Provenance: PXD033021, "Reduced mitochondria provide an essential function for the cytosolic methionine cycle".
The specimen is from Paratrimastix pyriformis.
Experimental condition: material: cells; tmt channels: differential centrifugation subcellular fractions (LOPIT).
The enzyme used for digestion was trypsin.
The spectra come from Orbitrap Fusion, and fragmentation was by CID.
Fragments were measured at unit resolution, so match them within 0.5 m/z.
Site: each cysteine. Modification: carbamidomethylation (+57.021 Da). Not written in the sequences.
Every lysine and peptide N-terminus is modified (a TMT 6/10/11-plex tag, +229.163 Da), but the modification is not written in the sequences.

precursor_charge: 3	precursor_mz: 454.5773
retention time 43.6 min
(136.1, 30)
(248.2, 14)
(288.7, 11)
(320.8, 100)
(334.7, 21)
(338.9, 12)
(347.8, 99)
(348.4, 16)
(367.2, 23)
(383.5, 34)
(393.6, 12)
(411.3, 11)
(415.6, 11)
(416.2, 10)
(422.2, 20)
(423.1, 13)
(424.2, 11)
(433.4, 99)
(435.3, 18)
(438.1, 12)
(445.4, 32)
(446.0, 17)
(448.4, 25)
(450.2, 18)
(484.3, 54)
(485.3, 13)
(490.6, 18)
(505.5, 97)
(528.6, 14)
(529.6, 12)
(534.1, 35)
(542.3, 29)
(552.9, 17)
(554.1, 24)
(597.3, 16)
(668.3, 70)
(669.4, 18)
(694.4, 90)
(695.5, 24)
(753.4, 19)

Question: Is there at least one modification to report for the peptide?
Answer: Yes (oxidation on M2).

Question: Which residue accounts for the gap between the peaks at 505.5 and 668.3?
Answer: The residue mass of tyrosine (Y) is 163.1, which matches the gap of 162.8.

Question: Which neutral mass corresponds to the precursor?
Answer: M = (m/z − 1.00728) × 3 = 1360.710 Da.

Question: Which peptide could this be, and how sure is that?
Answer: AM[Oxidation]GYPITHAR, 99%

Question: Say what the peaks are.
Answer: 136.1 = Y immonium, 347.8 = y6++, 383.5 = b5++ or y3, 448.4 = b2, 484.3 = y4, 485.3 = y4 M+1, 490.6 = b7++, 505.5 = b3, 597.3 = y5, 668.3 = b4, 669.4 = b4 M+1, 694.4 = y6, 695.5 = y6 M+1

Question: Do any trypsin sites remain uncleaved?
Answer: None present.

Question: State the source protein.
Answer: Squalene-tetrahymanol cyclase (PAPYR_6428, A0ABQ8UHK5), residues 125 to 134; number of other genes with the same peptide: 1.